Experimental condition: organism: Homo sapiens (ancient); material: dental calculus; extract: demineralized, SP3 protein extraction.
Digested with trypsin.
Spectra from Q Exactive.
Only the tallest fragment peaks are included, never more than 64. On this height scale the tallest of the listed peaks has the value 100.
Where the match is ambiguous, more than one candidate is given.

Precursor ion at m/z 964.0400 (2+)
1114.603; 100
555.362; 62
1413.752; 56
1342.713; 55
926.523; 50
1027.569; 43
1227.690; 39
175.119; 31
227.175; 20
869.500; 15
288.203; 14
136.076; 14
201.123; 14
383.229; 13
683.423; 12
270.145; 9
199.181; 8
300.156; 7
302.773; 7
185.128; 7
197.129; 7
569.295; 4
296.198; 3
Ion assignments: 175.12 y(1) +R, 288.20 y(2) +L, 555.36 y(5) +PAV, 683.42 y(6) +Q, 869.50 y(7) +W, 926.52 y(8) +G, 1027.57 y(9) +T, 1114.60 y(10) +S, 1227.69 y(11) +L, 1342.71 y(12) +D, 1413.75 y(13) +A, 227.18 b(2) +LL, 296.20 b(3)-H2O, 383.23 b(4)-H2O, 199.18 a(2), 185.13 LA internal, 201.12 LS internal, 300.16 LAD internal
Proposed peptide: LLSSLADLSTGWQPAVLR [high, 99%]
Mods: none
Molecular formula: C87H143N23O26
Mass error: +4.1 ppm
Explained intensity: 93%
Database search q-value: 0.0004
Neutral mass: 1926.065 Da
Order not fixed by the main ion series: S3-L5, P14-V16